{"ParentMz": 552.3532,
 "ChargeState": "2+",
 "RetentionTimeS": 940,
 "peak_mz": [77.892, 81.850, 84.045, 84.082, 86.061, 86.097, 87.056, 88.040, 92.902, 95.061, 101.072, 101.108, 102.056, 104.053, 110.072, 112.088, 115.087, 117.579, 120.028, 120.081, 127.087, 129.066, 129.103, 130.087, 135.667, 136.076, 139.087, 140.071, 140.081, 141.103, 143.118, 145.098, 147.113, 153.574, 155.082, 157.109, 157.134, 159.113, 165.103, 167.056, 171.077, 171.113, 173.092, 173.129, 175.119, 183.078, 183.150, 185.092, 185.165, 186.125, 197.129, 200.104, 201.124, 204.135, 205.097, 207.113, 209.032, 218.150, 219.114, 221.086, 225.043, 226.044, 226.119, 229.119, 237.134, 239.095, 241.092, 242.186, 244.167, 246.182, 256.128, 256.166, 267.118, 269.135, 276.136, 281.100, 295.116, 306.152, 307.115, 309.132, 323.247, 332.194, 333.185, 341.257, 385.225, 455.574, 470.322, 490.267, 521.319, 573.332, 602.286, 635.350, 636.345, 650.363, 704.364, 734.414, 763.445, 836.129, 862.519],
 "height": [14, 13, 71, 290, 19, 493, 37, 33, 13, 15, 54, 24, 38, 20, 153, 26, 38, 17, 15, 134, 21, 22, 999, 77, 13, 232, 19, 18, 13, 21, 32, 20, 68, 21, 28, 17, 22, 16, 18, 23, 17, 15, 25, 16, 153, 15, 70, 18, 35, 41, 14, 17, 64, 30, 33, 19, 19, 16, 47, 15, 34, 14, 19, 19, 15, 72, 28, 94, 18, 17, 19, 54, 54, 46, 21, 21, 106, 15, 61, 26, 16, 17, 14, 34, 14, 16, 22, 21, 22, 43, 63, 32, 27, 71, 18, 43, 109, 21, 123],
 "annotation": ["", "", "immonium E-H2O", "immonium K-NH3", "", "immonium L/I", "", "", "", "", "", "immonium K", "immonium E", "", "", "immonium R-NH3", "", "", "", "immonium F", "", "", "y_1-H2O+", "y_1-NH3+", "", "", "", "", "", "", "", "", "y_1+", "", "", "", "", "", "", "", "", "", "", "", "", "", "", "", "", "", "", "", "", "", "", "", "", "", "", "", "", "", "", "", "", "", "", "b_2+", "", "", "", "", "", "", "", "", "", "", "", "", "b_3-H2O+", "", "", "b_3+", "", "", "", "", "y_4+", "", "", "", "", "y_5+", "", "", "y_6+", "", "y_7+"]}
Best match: LKVLEAFRK
Estimated confidence: near certain, 99%
Modified residues: none
Error: +5.1 ppm
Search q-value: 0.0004

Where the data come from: The sample comes from Nitrospira moscoviensis. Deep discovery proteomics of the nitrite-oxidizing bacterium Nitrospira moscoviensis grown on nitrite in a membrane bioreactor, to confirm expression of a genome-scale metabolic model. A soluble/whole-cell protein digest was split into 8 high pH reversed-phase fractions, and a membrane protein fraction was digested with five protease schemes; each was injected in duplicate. Sample conditions: strain: M-1; genome: NZ_CP011801.1; material: cells; medium: NOB mineral salts medium with nitrite; setting: membrane bioreactor, steady state; extract: membrane protein fraction (DDM solubilised). Proteins were digested with trypsin. For these measurements the instrument was Q Exactive.